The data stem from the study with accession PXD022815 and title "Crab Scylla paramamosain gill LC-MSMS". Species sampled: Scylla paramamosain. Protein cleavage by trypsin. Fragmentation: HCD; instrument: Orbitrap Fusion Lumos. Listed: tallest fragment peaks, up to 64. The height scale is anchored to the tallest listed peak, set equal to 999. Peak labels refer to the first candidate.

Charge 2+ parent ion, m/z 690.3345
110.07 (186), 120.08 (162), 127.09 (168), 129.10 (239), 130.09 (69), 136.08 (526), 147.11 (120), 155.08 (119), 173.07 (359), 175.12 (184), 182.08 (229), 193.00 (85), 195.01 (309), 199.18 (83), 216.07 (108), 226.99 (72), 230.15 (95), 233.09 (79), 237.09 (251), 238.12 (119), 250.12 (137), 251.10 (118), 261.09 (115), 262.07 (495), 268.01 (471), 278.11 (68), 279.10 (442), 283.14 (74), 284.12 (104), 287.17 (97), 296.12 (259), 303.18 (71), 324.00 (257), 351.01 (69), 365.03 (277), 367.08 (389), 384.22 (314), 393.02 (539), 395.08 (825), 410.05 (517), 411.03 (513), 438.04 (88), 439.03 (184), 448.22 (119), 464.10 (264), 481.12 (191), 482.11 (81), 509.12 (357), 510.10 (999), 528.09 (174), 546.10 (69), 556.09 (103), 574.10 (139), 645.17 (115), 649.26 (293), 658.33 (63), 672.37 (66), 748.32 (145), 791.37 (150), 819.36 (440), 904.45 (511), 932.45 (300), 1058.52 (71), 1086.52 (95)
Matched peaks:
* 120.08 = imm(F)
* 129.10 = y_1-H2O
* 130.09 = y_1-NH3
* 147.11 = y_1
* 230.15 = y_2-CH4SO
* 287.17 = y_3-CH4SO
* 384.22 = y_4-CH4SO
* 448.22 = y_4
* 649.26 = b_5
* 658.33 = precursor-CH4SO^2+
* 748.32 = b_6
* 791.37 = a_7
* 819.36 = b_7
* 904.45 = a_8
* 932.45 = b_8
* 1058.52 = a_10
* 1086.52 = b_10
Peptide call: FDRDDVALPGM[Oxidation]K
Conf.: 75%
Competing matches: FDRDDVALP[Oxidation]GMK, 10%; something else, 15%